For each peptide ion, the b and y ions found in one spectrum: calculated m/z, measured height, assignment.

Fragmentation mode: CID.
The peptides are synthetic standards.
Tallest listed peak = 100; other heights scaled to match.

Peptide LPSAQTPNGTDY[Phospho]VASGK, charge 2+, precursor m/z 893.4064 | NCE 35
picco 291.166: 5 (y3)
picco 298.176: 2 (b3)
picco 362.203: 6 (y4)
picco 369.213: 4 (b4)
picco 460.692: 2 (y8 2+)
picco 461.272: 5 (y5)
picco 489.202: 3 (y9 2+)
picco 497.272: 11 (b5)
picco 546.224: 3 (y10 2+)
picco 594.750: 4 (y11 2+)
picco 598.320: 22 (b6)
picco 645.274: 5 (y12 2+)
picco 695.372: 4 (b7)
picco 704.302: 14 (y6)
picco 709.303: 3 (y13 2+)
picco 744.822: 6 (y14 2+)
picco 788.338: 13 (y15 2+)
picco 809.415: 8 (b8)
picco 819.328: 13 (y7)
picco 836.864: 17 (y16 2+)
picco 866.437: 30 (b9)
picco 920.376: 7 (y8)
picco 967.484: 2 (b10)
picco 977.398: 21 (y9)
picco 1082.511: 9 (b11)
picco 1091.441: 15 (y10)
picco 1188.493: 100 (y11)
picco 1289.541: 30 (y12)
picco 1325.541: 4 (b12)
picco 1424.609: 7 (b13)
picco 1488.637: 4 (y14)
picco 1495.646: 22 (b14)
picco 1575.669: 7 (y15)
picco 1582.678: 2 (b15)
picco 1639.700: 3 (b16)

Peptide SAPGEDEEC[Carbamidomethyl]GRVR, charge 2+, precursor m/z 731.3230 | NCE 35
picco 274.187: 3 (y2)
picco 388.695: 3 (y6 2+)
picco 453.217: 54 (y7 2+)
picco 487.310: 2 (y4)
picco 510.730: 15 (y8 2+)
picco 557.220: 2 (b6)
picco 575.251: 1 (y9 2+)
picco 603.762: 3 (y10 2+)
picco 644.267: 47 (b12 2+)
picco 647.341: 12 (y5)
picco 652.288: 100 (y11 2+)
picco 686.263: 5 (b7)
picco 687.807: 5 (y12 2+)
picco 776.383: 6 (y6)
picco 815.305: 2 (b8)
picco 905.426: 15 (y7)
picco 1020.453: 2 (y8)
picco 1188.459: 4 (b11)
picco 1206.517: 1 (y10)
picco 1287.527: 9 (b12)

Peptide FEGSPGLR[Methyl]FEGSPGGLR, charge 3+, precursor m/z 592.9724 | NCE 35
picco 250.153: 1 (y5 2+)
picco 277.118: 13 (b2)
picco 334.140: 1 (b3)
picco 421.172: 7 (b4)
picco 499.299: 2 (y5)
picco 545.294: 2 (y10 2+)
picco 567.783: 2 (b10 2+)
picco 575.246: 2 (b6)
picco 630.346: 2 (y12 2+)
picco 639.809: 1 (b12 2+)
picco 643.352: 2 (y7)
picco 678.873: 46 (y13 2+)
picco 722.389: 4 (y14 2+)
picco 750.900: 100 (y15 2+)
picco 815.421: 6 (y16 2+)

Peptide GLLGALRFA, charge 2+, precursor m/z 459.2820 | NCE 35
picco 171.113: 13 (b2)
picco 237.123: 37 (y2)
picco 284.197: 31 (b3)
picco 289.176: 2 (y5 2+)
picco 341.218: 17 (b4)
picco 374.229: 100 (y7 2+)
picco 393.224: 35 (y3)
picco 412.255: 56 (b5)
picco 414.758: 83 (b8 2+)
picco 430.771: 13 (y8 2+)
picco 506.309: 48 (y4)
picco 525.340: 22 (b6)
picco 577.346: 19 (y5)
picco 634.367: 93 (y6)
picco 681.441: 54 (b7)
picco 747.451: 24 (y7)
picco 828.509: 13 (b8)

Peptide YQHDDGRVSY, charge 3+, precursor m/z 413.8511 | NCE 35
picco 182.081: 34 (y1)
picco 215.098: 2 (b3 2+)
picco 269.113: 9 (y2)
picco 272.611: 15 (b4 2+)
picco 292.129: 7 (b2)
picco 330.125: 16 (b5 2+)
picco 348.669: 2 (y6 2+)
picco 368.182: 2 (y3)
picco 406.183: 1 (y7 2+)
picco 429.188: 9 (b3)
picco 436.686: 7 (b7 2+)
picco 474.712: 29 (y8 2+)
picco 486.220: 17 (b8 2+)
picco 524.283: 2 (y4)
picco 529.736: 100 (b9 2+)
picco 538.741: 19 (y9 2+)
picco 544.215: 2 (b4)
picco 581.304: 16 (y5)
picco 659.242: 1 (b5)
picco 696.331: 8 (y6)
picco 811.358: 2 (y7)

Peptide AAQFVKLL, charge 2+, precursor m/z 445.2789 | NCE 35
picco 132.102: 13 (y1)
picco 143.081: 4 (b2)
picco 245.186: 34 (y2)
picco 271.140: 18 (b3)
picco 323.190: 3 (b6 2+)
picco 373.281: 30 (y3)
picco 374.242: 100 (y6 2+)
picco 379.732: 41 (b7 2+)
picco 409.760: 8 (y7 2+)
picco 418.208: 19 (b4)
picco 472.349: 26 (y4)
picco 517.277: 40 (b5)
picco 619.418: 62 (y5)
picco 645.372: 17 (b6)
picco 747.476: 13 (y6)
picco 758.456: 88 (b7)

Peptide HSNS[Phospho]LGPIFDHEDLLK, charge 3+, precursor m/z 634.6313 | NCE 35
picco 187.144: 1 (y3 2+)
picco 225.098: 14 (b2)
picco 244.658: 3 (y4 2+)
picco 253.573: 1 (b4 2+)
picco 260.197: 6 (y2)
picco 310.115: 5 (b5 2+)
picco 338.626: 6 (b6 2+)
picco 339.141: 8 (b3)
picco 373.281: 35 (y3)
picco 377.708: 45 (y6 2+)
picco 387.153: 2 (b7 2+)
picco 435.222: 10 (y7 2+)
picco 443.695: 3 (b8 2+)
picco 488.308: 19 (y4)
picco 506.139: 9 (b4)
picco 508.756: 50 (y8 2+)
picco 517.229: 7 (b9 2+)
picco 565.298: 7 (y9 2+)
picco 574.742: 9 (b10 2+)
picco 613.824: 100 (y10 2+)
picco 617.350: 43 (y5)
picco 619.224: 50 (b5)
picco 642.335: 14 (y11 2+)
picco 643.272: 6 (b11 2+)
picco 676.245: 24 (b6)
picco 698.877: 68 (y12 2+)
picco 707.793: 14 (b12 2+)
picco 754.409: 23 (y6)
picco 765.306: 61 (b13 2+)
picco 773.298: 44 (b7)
picco 782.376: 13 (y13 2+)
picco 821.849: 36 (b14 2+)
picco 839.398: 28 (y14 2+)
picco 869.436: 46 (y7)
picco 878.391: 43 (b15 2+)
picco 882.914: 30 (y15 2+)
picco 886.382: 21 (b8)
picco 1016.505: 36 (y8)
picco 1033.450: 3 (b9)
picco 1129.589: 3 (y9)
picco 1148.477: 7 (b10)
picco 1226.642: 3 (y10)
picco 1283.663: 3 (y11)

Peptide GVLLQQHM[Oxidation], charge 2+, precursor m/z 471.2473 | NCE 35
picco 157.097: 5 (b2)
picco 166.053: 2 (y1)
picco 270.181: 35 (b3)
picco 280.118: 1 (y4 2+)
picco 303.112: 10 (y2)
picco 336.660: 5 (y5 2+)
picco 383.265: 23 (b4)
picco 393.202: 100 (y6 2+)
picco 431.171: 21 (y3)
picco 442.737: 3 (y7 2+)
picco 511.324: 12 (b5)
picco 559.229: 48 (y4)
picco 639.382: 5 (b6)
picco 672.313: 42 (y5)
picco 776.441: 4 (b7)
picco 785.397: 20 (y6)

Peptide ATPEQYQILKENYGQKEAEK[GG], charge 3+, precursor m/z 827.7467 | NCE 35
picco 261.156: 17 (y1)
picco 718.373: 8 (y5)
picco 719.352: 25 (y11 2+)
picco 775.894: 17 (y12 2+)
picco 789.894: 50 (b13 2+)
picco 818.368: 8 (b7)
picco 896.465: 17 (y14 2+)
picco 903.453: 33 (y7)
picco 977.997: 17 (y15 2+)
picco 1011.002: 17 (b17 2+)
picco 1042.026: 17 (y16 2+)
picco 1046.521: 17 (b18 2+)
picco 1106.548: 8 (y17 2+)
picco 1111.042: 25 (b19 2+)
picco 1155.074: 100 (y18 2+)